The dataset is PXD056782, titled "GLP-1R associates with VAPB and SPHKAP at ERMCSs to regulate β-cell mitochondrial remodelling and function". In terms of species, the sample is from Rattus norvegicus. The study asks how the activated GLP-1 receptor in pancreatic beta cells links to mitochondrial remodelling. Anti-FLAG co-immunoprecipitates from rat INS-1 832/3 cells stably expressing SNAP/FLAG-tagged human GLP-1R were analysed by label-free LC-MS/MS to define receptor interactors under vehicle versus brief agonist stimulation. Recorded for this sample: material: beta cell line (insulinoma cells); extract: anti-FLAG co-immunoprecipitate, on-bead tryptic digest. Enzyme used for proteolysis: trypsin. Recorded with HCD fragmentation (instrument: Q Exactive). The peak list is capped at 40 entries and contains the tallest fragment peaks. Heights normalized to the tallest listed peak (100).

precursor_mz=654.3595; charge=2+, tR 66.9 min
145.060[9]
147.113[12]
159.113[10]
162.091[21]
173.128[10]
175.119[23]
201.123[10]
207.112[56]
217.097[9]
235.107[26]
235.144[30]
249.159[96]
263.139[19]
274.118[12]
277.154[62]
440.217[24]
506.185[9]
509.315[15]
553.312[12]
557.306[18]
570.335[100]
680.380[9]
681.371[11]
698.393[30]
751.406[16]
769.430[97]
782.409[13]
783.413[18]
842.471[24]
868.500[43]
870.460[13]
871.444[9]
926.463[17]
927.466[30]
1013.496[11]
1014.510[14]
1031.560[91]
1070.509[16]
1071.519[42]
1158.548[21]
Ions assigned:
- 175.119: y1
- 235.144: YV-CO internal
- 249.159: a2
- 263.139: YV internal
- 277.154: b2
- 440.217: b3
- 553.312: y5-NH3
- 570.335: y5
- 681.371: y6-NH3
- 698.393: y6
- 769.430: y7
- 868.500: y8
- 1031.560: y9
Putative IDs:
1) YIYVAQPALNR 0.99
Modified residues: none
Elemental formula: C61H94N16O16
Monoisotopic mass: 1306.7034 Da
Precursor error: +0.8 ppm
Explained intensity: 58%
Cleavages seen: 6 of 10
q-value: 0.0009
Source protein: Follistatin-like 4 (Fstl4, A0A8I5ZYD0)
Position in protein: 512-522
Measured neutral mass: 1306.704 Da
Order not shown by the fragments: Y1-I2, P7-N10